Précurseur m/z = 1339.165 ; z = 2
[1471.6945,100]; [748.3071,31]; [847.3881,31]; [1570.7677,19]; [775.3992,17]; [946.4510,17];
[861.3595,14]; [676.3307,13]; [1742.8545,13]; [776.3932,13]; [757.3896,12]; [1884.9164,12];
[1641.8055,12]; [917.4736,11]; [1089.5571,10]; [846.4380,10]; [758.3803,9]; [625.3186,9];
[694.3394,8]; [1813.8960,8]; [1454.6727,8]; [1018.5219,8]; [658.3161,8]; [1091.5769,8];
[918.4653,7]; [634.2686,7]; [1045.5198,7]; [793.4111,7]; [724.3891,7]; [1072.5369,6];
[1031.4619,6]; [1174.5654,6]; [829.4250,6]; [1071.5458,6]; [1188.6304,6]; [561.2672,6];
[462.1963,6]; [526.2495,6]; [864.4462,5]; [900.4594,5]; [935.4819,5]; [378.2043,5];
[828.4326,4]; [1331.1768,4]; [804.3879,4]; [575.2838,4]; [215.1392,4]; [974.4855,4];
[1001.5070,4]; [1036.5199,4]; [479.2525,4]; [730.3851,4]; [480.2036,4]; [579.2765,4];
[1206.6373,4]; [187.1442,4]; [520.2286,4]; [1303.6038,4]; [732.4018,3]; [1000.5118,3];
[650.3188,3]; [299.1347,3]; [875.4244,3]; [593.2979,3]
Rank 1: TIYTNTVAATAVPAEEVVVNNDEEK [near certain]
Chemical formula: C115H185N29O44
Explained intensity: 75%
Bond coverage: 19 of 24
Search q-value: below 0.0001
Protein's organism: Cellulophaga lytica
Observed mass: 2676.315 Da
Ion assignments:
- 187.1442: a2
- 215.1392: b2
- 378.2043: b3
- 479.2525: b4
- 520.2286: y4
- 526.2495: internal PAEEV
- 575.2838: b5-H2O
- 593.2979: b5
- 625.3186: internal PAEEVV
- 634.2686: y5
- 676.3307: b6-H2O
- 694.3394: b6
- 748.3071: y6
- 775.3992: b7-H2O
- 776.3932: b7-NH3
- 793.4111: b7
- 846.4380: b8-H2O
- 847.3881: y7
- 864.4462: b8
- 917.4736: b9-H2O
- 918.4653: b9-NH3
- 935.4819: b9
- 946.4510: y8
- 1018.5219: b10-H2O
- 1036.5199: b10
- 1045.5198: y9
- 1089.5571: b11-H2O
- 1174.5654: y10
- 1188.6304: b12-H2O
- 1206.6373: b12
- 1303.6038: y11
- 1454.6727: y13-NH3
- 1471.6945: y13
- 1570.7677: y14
- 1641.8055: y15
- 1742.8545: y16
- 1813.8960: y17
- 1884.9164: y18

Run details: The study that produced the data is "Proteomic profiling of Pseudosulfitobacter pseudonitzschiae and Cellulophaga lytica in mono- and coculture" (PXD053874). Organisms in this study: Cellulophaga lytica and Pseudosulfitobacter pseudonitzschiae. Experimental condition: material: cells from agar colonies; medium: RMAR agar (1.2% agar). enzyme=trypsin. Which instrument and fragmentation? Orbitrap Exploris 480 and HCD.